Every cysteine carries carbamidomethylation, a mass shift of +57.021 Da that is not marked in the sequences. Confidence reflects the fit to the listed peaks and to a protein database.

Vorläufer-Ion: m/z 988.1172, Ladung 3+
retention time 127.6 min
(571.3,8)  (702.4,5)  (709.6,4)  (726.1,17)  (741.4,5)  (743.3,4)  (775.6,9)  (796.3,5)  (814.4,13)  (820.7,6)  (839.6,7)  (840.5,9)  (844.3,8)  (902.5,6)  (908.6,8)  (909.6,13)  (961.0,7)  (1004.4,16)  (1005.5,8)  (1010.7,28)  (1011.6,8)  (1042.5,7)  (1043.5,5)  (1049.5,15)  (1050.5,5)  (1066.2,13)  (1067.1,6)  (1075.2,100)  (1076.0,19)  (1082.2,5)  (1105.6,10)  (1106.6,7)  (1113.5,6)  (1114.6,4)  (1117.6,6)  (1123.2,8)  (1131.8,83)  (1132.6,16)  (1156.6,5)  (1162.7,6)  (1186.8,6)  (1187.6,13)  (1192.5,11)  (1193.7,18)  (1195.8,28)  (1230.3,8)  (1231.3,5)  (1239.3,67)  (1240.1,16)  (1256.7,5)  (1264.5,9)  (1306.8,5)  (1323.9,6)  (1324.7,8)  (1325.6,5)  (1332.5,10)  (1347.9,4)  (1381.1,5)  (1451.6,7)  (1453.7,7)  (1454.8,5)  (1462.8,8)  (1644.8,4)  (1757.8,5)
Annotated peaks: 571.3 y4+; 726.1 y12++; 743.3 y6+; 775.6 y13++; 796.3 b7-H2O+; 814.4 b7+; 844.3 y7+; 961.0 y17++; 1004.4 y8+; 1005.5 y8+ 13C; 1010.7 y18++; 1042.5 b9+; 1043.5 b9+ 13C; 1066.2 y19-H2O++; 1075.2 y19++; 1113.5 b10+; 1114.6 b10+ 13C; 1117.6 y9+; 1131.8 y20++; 1187.6 b22-H2O++; 1195.8 y21++; 1230.3 y22-H2O++; 1239.3 y22++; 1264.5 y10+; 1332.5 y23++
Candidate peptides: {"DSPWSQIEVANGEVGEFICTGDHVCR": 0.99}
Modified residues: only the fixed ones; Molecular formula: C125H188N36O44S2; Calculated monoisotopic mass: 2961.3022 Da; Mass error: +9.3 ppm; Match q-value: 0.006; Protein's organism: Bdellovibrio bacteriovorus; Stretches of unproven order: D1-P3, N11-E13, G15-E16, G21-D22, H23-R26

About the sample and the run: Sample conditions: organism: Bdellovibrio bacteriovorus; material: cells; extract: sucrose gradient top fraction (soluble cytosolic proteins); method: LTQ Orbitrap Velos, CID, 120 min stepped gradient. Proteins were digested with trypsin. Peptide fragmentation: CID. The fragment scans are low resolution (about ±0.5 m/z).